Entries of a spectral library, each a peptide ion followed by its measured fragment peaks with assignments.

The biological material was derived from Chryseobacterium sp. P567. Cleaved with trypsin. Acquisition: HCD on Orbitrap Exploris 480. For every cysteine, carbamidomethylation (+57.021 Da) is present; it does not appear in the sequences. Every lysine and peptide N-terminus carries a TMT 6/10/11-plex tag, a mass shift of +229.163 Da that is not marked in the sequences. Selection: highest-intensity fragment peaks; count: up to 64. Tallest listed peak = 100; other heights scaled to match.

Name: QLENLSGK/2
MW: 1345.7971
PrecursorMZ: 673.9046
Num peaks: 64
110.071 3
132.299 3
132.411 3
132.522 2
136.076 2
173.149 9
175.156 7
186.153 4
188.159 6
202.077 15
230.170 100 cleaved tag
247.196 6
301.243 2
329.239 4
330.234 28 a1
344.213 2
357.177 2 LEN internal
358.229 74 b1
376.275 18 y1
393.234 3
433.297 26 y2
443.318 10 a2
471.312 31 b2
504.334 2
520.329 47 y3
572.360 7 a3
600.355 35 b3
617.379 3
633.413 24 y4
643.401 3
651.397 2
664.901 17 precursor-H2O^2
665.393 51 precursor-NH3^2
686.402 5 a4
714.398 40 b4
730.428 5 y5-NH3
747.455 41 y5
799.486 11 a5
802.470 2
803.469 2
827.480 25 b5
832.456 2
858.485 5 y6-H2O
859.476 3 y6-NH3
876.497 39 y6
884.503 2
886.511 2
887.473 2
890.515 2
897.493 2 b6-NH3
914.513 16 b6
971.534 7 b7
988.562 2
989.579 52 y7
1032.547 2
1099.624 4
1100.615 7
1117.640 20
1159.654 2
1171.659 9
1172.654 15
1174.663 11
1188.678 40
1189.677 85
Probability: 0.99

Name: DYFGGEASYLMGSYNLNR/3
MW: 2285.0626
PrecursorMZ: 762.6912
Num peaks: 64
119.049 4
120.081 4 imm F
136.076 100 imm Y
141.066 3 AS-H2O internal
159.076 3 AS internal
169.133 4
175.119 9 y1
187.071 7 GE internal
202.077 8
217.137 3
223.108 6 SY-CO internal
230.170 6 cleaved tag
244.092 5 GGE internal
249.159 3 YL-CO internal
251.102 4 SY internal
252.097 3
272.135 4 y2-NH3
277.154 2 YL internal
278.113 3 YN internal
289.162 5 y2
345.197 5 b1
356.679 5
376.275 5
385.189 4
402.246 4 y3
449.711 7
480.265 2 a2
485.229 4
490.318 4
499.263 2 y4-NH3
508.260 9 b2
516.288 7 y4
519.740 6
528.745 3
603.403 3
627.334 2 a3
655.328 16 b3
679.351 8 y5
712.350 16 b4
766.384 11 y6
766.467 2
769.370 25 b5
781.375 4
805.393 2 y7-H2O
806.380 4 y7-NH3
823.404 56 y7
870.417 6 a6
894.458 4
898.412 32 b6
936.435 3 y8-H2O
937.423 3 y8-NH3
954.445 41 y8
969.449 14 b7
1028.481 3 a8
1038.471 40 b8-H2O
1056.482 24 b8
1067.528 15 y9
1191.550 5 a9
1201.536 5 b9-H2O
1219.546 9 b9
1230.592 4 y10
1286.590 2
1317.624 2 y11
1332.631 2 b10
Probability: 0.99

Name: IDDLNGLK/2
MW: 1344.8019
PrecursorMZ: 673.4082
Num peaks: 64
136.076 2
158.136 2
173.150 3
175.156 4
176.159 8
186.153 2
188.160 6
202.078 24
229.167 2
230.170 92 cleaved tag
315.259 22 a1
330.271 2
343.254 24 b1
360.282 3
376.276 45 y1
386.297 2
447.313 2
458.281 39 b2
475.308 2
476.290 4
489.360 9 y2
491.303 2
501.323 6
546.382 26 y3
573.308 89 b3
574.354 2
602.343 14
626.370 3
643.398 6 y4-NH3
645.387 3
658.398 3 a4
660.424 28 y4
664.403 15 precursor-H2O^2
664.896 26 precursor-NH3^2
670.349 2
671.394 3
686.392 19 b4
703.415 4
731.411 2
756.481 3 y5-NH3
772.439 4 a5
773.508 52 y5
800.434 19 b5
857.455 22 b6
871.511 3 y6-NH3
888.534 31 y6
942.545 12 a7
948.516 2
970.539 23 b7
986.533 3 y7-NH3
988.549 10
1003.561 36 y7
1031.560 2
1116.646 21
1153.642 2
1158.656 2
1169.666 3
1170.665 14
1171.660 17
1173.671 7
1187.683 42
1188.683 100
1191.691 33
1217.680 2
Probability: 0.99